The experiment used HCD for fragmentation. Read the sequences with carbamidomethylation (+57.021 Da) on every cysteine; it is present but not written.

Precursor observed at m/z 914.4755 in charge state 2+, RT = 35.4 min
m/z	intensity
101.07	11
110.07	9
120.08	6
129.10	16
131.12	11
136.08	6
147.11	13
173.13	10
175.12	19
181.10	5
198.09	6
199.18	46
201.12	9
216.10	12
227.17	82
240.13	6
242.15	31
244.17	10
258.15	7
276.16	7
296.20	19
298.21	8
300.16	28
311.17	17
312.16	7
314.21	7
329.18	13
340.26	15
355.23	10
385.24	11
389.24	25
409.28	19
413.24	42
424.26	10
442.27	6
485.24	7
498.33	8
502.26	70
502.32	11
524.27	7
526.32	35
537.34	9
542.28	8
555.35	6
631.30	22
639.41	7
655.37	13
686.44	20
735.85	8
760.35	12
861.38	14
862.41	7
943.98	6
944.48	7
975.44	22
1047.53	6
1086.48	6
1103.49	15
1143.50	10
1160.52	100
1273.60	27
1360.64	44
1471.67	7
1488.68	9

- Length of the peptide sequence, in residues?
  A total of 16 residues.

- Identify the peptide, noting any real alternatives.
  {"LLLQSIGQNTEEPTER": "high, 99%"}

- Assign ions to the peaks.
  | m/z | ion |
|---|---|
| 101.07 | Q immonium |
| 173.13 | int. SI-CO |
| 175.12 | y1 |
| 198.09 | int. QS-H2O |
| 199.18 | a2 |
| 201.12 | int. SI |
| 216.10 | int. QS |
| 227.17 | b2 |
| 240.13 | int. SIG-H2O |
| 242.15 | int. LQ |
| 258.15 | int. SIG |
| 311.17 | int. LQS-H2O |
| 329.18 | int. LQS |
| 340.26 | b3 |
| 355.23 | int. LLQ |
| 442.27 | int. LLQS |
| 485.24 | y4-NH3 |
| 502.26 | y4 |
| 537.34 | b5-H2O |
| 555.35 | b5 |
| 631.30 | y5 |
| 735.85 | y13-H2O++ |
| 760.35 | y6 |
| 975.44 | y8 |
| 1103.49 | y9 |
| 1143.50 | y10-NH3 |
| 1160.52 | y10 |
| 1273.60 | y11 |
| 1360.64 | y12 |
| 1471.67 | y13-NH3 |

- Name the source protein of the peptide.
  Rho guanine nucleotide exchange factor 1 (ARHGEF1, Q92888), residues 570 to 585.

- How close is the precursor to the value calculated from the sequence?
  The calculated m/z equals 914.4760; accordingly, the error equals -0.5 ppm.

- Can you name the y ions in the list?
  y1, y4, y5, y6, y8, y9, y10, y11 and y12.